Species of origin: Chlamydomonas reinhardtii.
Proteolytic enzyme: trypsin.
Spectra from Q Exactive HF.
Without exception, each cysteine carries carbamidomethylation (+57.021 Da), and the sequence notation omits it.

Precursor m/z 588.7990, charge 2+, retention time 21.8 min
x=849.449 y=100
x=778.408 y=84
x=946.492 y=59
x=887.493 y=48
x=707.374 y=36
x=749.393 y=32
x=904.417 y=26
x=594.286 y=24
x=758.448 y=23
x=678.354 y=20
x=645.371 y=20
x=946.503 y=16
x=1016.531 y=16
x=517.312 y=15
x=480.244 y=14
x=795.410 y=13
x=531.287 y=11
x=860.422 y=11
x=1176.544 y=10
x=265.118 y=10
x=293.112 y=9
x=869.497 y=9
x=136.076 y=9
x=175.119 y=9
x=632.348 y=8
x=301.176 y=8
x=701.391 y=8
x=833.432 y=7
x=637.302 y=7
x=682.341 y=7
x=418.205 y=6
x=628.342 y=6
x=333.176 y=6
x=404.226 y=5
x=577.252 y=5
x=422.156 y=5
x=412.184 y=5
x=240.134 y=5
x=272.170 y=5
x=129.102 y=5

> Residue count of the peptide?
The peptide is 11 residues long.

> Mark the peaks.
[(333.18, "y3"), (480.24, "y4"), (594.29, "y5"), (707.37, "y6"), (778.41, "y7"), (849.45, "y8"), (946.50, "y9"), (129.10, "y1-H2O"), (240.13, "internal-PAA")]

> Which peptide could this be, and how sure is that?
ETPAAINFGEK, probability 99%

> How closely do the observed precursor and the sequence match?
The calculated m/z comes out at 588.7984, for an error of +1.0 ppm.

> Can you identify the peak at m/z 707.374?
The peak at m/z 707.374 is the ion y6, which here means the last 6 residues (INFGEK), charge 1+.

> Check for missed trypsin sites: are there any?
No missed sites.